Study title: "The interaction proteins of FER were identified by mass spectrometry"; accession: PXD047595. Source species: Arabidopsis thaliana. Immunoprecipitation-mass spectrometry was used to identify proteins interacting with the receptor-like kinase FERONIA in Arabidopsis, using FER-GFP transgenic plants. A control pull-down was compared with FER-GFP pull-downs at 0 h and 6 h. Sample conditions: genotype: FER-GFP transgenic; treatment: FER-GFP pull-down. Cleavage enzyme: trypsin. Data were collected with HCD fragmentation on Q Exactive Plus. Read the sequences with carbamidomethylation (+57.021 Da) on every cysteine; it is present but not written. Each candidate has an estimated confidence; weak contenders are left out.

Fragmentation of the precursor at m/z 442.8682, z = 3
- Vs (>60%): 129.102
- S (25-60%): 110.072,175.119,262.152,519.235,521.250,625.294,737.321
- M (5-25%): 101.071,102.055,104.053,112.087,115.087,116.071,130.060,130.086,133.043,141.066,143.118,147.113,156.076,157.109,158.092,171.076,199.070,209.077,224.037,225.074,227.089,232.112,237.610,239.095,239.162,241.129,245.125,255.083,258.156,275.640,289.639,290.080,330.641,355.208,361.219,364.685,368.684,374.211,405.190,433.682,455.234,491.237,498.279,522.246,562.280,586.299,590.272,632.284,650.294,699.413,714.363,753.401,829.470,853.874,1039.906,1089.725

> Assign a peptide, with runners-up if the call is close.
1. RTM(ox)NASECVSR: very high, 99%

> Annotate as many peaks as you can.
102.055 imm(E), 104.053 imm(M), 112.087 imm(R-NH3), 133.043 imm(C(cam)), 157.109 y(1)-H2O, 158.092 y(1)-NH3, 175.119 y(1), 241.129 b(2)-NH3, 245.125 y(2)-NH3, 258.156 b(2), 262.152 y(2), 330.641 b(6)-NH3 2+, 361.219 y(3), 405.190 b(3), 455.234 b(4)-CH4SO, 491.237 a(4), 519.235 b(4), 521.250 y(4), 562.280 a(5), 590.272 b(5), 632.284 y(5)-H2O, 650.294 y(5), 737.321 y(6)

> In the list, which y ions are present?
y1, y2, y3, y4, y5 and y6.

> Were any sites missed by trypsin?
No cut occurred after R1, so the count is 1.

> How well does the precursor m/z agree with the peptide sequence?
The theoretical value, m/z 442.8678, yields a relative error of +0.9 ppm.

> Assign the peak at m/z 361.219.
m/z 361.219 is assigned as y(3), that is, the last 3 residues (VSR), charge 1+.